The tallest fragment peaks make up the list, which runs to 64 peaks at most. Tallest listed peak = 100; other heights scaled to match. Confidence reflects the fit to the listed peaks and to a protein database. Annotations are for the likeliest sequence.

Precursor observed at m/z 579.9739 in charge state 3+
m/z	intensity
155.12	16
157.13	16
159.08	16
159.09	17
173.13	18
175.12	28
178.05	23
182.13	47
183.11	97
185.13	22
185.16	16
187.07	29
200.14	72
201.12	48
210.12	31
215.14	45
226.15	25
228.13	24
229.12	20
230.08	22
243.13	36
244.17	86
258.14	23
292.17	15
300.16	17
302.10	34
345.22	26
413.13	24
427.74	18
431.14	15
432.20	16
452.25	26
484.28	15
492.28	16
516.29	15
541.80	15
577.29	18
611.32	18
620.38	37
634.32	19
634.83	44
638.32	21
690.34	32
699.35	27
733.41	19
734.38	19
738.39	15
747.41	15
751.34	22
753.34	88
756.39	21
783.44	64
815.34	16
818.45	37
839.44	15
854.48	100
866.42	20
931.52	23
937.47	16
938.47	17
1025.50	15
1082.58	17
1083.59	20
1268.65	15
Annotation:
  244.17 y2 +PK
  345.22 y3 +T
  492.28 y4 +F
  620.38 y5 +K
  783.44 y6 +Y
  854.48 y7 +A
  427.74 y7++
  484.28 y8++ +I
  1082.58 y9 +D
  541.80 y9++
  1268.65 y11 +GE
  634.83 y11++
  699.35 y12++ +E
  228.13 b2 +QV
  226.15 y2-H2O
  690.34 y12-H2O++
  210.12 b2-H2O
  452.25 b4-H2O
  638.32 b6-H2O
  753.34 b7-H2O
  866.42 b8-H2O
  937.47 b9-H2O
  200.14 a2
  157.13 int(IA-CO)
  159.08 int(EG-CO)
  185.13 int(IA)
  187.07 int(EG)
  201.12 int(DI-CO)
  215.14 int(LE-CO)
  229.12 int(DI)
  243.13 int(LE)
  292.17 int(YK)
  300.16 int(LEG)
  302.10 int(GED)
  431.14 int(EGED)
  938.47 b9-H2O isotope
Top hit: QVLEGEDIAYKFTPK
Certainty: 99%
Close rivals: none
PTMs: none
Molecular formula: C80H124N18O25
Monoisotopic mass: 1736.8985 Da
Precursor error: +0.8 ppm
Explained intensity: 64%
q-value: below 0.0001
From protein: Lamin-B2 (Lmnb2, P21619)
Observed mass: 1736.900 Da

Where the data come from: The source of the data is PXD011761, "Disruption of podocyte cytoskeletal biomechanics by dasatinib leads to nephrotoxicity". Source organism: Mus musculus. Sample conditions: strain: conditionally immortalized mouse podocyte line; material: differentiated podocytes (cultured cells); treatment: dasatinib; dose: 2 µM; time: 1 h treatment; extract: phosphotyrosine immunoprecipitation, in-gel trypsin digest. Peptides were generated by digestion with trypsin. MS instrument: Q Exactive.